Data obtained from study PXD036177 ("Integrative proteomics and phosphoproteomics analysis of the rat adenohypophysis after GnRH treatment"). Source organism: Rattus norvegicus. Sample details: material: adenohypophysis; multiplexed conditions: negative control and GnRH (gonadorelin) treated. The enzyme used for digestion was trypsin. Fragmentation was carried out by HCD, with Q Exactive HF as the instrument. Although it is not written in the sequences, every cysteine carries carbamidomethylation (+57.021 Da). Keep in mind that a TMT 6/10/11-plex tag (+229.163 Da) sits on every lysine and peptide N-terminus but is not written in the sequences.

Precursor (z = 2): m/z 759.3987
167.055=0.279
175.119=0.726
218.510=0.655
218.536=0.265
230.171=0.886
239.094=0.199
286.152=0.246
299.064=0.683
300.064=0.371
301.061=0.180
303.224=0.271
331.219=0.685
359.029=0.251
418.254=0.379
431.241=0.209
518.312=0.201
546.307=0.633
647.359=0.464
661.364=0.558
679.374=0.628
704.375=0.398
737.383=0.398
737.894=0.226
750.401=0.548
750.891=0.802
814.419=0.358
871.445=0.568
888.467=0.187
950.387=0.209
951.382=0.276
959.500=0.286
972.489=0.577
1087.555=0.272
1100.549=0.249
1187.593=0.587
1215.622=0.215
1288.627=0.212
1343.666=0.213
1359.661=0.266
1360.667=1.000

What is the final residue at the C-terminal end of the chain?
Arginine, i.e. R.

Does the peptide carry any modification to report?
No.

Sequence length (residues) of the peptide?
A total of 12 residues.

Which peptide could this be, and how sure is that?
TSQTGPSAQQQR
Est. probability: 99%
Runners-up: none found

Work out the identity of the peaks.
175.119 y1; 431.241 y3; 814.419 y7; 871.445 y8; 972.489 y9; 1100.549 y10; 1187.593 y11; 331.219 b1; 418.254 b2; 546.307 b3; 647.359 b4; 704.375 b5; 888.467 b7; 959.500 b8; 1087.555 b9; 1215.622 b10; 1343.666 b11; 286.152 y2-NH3; 303.224 a1; 518.312 a3; 750.401 precursor-H2O²⁺; 750.891 precursor-NH3²⁺; 230.171 intact tag

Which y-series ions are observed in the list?
y1, y3, y7, y8, y9, y10 and y11.

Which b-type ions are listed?
b1, b2, b3, b4, b5, b7, b8, b9, b10 and b11.